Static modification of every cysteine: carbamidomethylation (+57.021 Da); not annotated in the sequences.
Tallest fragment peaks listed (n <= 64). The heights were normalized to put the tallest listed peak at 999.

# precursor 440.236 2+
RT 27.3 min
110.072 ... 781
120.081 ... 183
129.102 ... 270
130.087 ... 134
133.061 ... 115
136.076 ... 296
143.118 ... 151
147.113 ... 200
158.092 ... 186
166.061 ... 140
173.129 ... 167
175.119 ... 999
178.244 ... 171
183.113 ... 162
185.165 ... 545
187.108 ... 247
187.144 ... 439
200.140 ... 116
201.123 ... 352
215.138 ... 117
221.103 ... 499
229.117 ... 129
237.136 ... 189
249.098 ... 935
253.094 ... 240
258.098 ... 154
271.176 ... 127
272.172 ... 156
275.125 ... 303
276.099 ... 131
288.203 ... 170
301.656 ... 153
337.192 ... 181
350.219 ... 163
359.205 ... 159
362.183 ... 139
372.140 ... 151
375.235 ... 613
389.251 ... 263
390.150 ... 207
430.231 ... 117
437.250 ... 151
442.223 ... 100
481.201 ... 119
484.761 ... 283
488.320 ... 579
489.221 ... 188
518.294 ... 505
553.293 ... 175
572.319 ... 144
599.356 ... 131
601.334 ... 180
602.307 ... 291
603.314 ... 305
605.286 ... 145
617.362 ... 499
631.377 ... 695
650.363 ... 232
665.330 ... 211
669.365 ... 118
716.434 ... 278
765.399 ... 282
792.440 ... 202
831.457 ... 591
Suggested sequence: (pyro)-QHLETIR
Conf.: 90%
PTMs: cyclisation to pyroglutamate on the N-terminus
Explained intensity: 31%
Backbone bonds with an ion: 5 of 6
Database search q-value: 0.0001
Protein: Nucleotidyltransferase (Moth_2233, Q2RGB9)
Taxon: Moorella thermoacetica
Measured neutral mass: 878.457 Da
Annotation: imm(H) at 110.072, y1-NH3 at 158.092, y1 at 175.119, a2 at 221.103, b2 at 249.098, y2-NH3 at 271.176, y2 at 288.203, b3 at 362.183, y3 at 389.251, y4 at 518.294, y5 at 631.377
Likely also present: LVHHDVELSLR [z=3] - b3 at 350.219, y3 at 375.235, y4 at 488.320, b5 at 602.307, y5 at 617.362, y6 at 716.434, y7 at 831.457

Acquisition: Sample species: Moorella thermoacetica ATCC 39073. Recorded for this sample: strain: ATCC 39073. Digestion was done with trypsin. Mass spectrometer Orbitrap Fusion Lumos, fragmentation HCD.